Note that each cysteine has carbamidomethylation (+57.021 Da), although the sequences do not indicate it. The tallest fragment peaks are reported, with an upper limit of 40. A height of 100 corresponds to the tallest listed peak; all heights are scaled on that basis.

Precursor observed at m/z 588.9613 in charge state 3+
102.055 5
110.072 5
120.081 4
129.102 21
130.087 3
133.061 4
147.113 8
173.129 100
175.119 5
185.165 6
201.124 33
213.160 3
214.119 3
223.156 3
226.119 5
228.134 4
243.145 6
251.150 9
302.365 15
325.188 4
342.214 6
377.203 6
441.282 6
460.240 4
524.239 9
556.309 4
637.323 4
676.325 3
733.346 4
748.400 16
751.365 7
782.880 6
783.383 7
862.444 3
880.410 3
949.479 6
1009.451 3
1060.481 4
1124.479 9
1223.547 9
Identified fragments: a(2) at 173.129, b(2) at 201.124, y(1)-H2O at 129.102, y(4) at 524.239, y(10) at 1223.547, y(9) at 1124.479, y(1) at 147.113, y(6) at 751.365, y(13) 2+ isotope at 783.383, int. VNKV at 441.282, int. VNK at 342.214, int. NK at 243.145, int. LV-CO at 185.165, y(13) 2+ at 782.880, y(3) at 377.203, imm. E at 102.055, int. NI at 228.134, y(5) at 637.323, y(4)-CH4SO at 460.240, y(12) 2+ at 733.346, y(9)-CH4SO at 1060.481, y(11) 2+ at 676.325, y(1)-NH3 at 130.087, int. LV at 213.160, y(7) at 880.410, y(8) at 1009.451, int. VN at 214.119
Interpretation: SLVNKVDEENIM(+15.99)TEK, 99%
Mass error: +0.5 ppm; Cleavages seen: 12 of 14; Peptide ends: one end was not made by the enzyme; Order not shown by the fragments: S1-L2, T13-E14

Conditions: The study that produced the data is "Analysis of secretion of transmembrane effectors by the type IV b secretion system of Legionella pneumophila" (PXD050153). Species of origin: Legionella pneumophila. Proteolytic enzyme: trypsin. Data were collected with HCD fragmentation on Q Exactive.